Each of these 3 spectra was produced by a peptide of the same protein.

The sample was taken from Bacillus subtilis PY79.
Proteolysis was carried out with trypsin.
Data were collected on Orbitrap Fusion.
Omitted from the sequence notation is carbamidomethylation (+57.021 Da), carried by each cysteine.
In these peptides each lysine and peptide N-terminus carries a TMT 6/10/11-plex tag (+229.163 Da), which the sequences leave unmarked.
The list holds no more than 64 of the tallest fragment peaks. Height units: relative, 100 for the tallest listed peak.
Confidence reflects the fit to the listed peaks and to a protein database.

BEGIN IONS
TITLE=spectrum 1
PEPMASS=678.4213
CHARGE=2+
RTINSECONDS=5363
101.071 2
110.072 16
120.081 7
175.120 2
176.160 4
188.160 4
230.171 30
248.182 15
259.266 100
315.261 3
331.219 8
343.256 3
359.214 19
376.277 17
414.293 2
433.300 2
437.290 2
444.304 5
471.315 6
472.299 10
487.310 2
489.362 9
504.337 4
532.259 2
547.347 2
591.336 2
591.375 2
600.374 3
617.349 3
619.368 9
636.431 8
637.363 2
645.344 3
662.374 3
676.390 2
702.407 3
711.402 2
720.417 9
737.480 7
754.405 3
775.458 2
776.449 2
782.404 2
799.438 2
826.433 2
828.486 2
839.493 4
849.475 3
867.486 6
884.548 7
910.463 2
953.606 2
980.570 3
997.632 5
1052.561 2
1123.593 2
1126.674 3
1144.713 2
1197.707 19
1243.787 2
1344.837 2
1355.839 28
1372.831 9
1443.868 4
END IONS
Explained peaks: y1 +K 376.277 | y2 +L 489.362 | y3 +F 636.431 | y4 +T 737.480 | y5 +F 884.548 | y6 +I 997.632 | b1 +E 359.214 | b2 +I 472.299 | b3 +F 619.368 | b4 +T 720.417 | b5 +F 867.486 | b6 +L 980.570 | b4-H2O 702.407 | b5-H2O 849.475 | a1 331.219 | a2 444.304 | a3 591.375 | a5 839.493 | p 1355.839 | imm F 120.081 | tag ion 230.171
Call: EIFTFLK
Probability correct: 0.99

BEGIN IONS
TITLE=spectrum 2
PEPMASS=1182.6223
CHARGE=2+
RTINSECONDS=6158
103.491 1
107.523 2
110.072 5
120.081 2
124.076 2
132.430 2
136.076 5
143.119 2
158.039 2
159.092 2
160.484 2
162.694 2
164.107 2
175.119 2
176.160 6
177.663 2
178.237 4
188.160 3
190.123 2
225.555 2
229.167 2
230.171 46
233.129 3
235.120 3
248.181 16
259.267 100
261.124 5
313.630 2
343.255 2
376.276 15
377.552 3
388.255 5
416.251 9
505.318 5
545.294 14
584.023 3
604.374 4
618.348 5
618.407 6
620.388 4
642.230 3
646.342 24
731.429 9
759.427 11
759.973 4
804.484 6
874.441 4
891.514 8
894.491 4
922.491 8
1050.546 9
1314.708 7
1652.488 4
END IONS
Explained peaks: y1 +K 376.276 | y2 +E 505.318 | y3 +L 618.407 | y4 +W 804.484 | y5 +S 891.514 | y8 +PYY 1314.708 | b1 +W 416.251 | b2 +E 545.294 | b3 +T 646.342 | b4 +I 759.427 | b5 +Y 922.491 | b6 +Q 1050.546 | a1 388.255 | a3 618.348 | a4 731.429 | a5 894.491 | imm Y 136.076 | imm W 159.092 | tag ion 230.171
Call: WETIYQPYYSWLEK
Probability correct: 0.99

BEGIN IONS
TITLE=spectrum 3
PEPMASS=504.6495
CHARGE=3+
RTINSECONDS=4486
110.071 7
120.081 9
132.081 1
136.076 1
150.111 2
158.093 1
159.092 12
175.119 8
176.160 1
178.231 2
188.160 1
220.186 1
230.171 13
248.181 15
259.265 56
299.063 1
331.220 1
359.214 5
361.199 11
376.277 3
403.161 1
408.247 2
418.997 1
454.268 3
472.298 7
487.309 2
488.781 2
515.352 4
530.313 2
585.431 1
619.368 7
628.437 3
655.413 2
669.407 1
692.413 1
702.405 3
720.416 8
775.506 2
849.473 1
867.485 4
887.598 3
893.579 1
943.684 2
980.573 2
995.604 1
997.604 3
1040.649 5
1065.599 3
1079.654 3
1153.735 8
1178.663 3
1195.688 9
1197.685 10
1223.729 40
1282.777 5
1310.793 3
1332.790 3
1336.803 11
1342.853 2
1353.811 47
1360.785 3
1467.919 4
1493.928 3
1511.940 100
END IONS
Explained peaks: y1 +R 175.119 | y5 893.579 | y6 +F 1040.649 | y7 +I 1153.735 | b1 +E 359.214 | b2 +I 472.298 | b3 +F 619.368 | b4 +T 720.416 | b5 +F 867.485 | b6 +L 980.573 | y1-NH3 158.093 | y2-NH3 515.352 | y3-NH3 628.437 | y4-NH3 775.506 | b4-H2O 702.405 | b5-H2O 849.473 | a1 331.220 | p 1511.940 | imm F 120.081 | tag ion 230.171
Call: EIFTFLKR
Probability correct: 0.99

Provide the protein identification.
Uncharacterized HTH-type transcriptional regulator YvdT (yvdT, O07001).

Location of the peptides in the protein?
WETIYQPYYSWLEK (118-131), EIFTFLK (182-188), EIFTFLKR (182-189).

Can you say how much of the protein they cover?
covered=22; length=194 residues; coverage=11%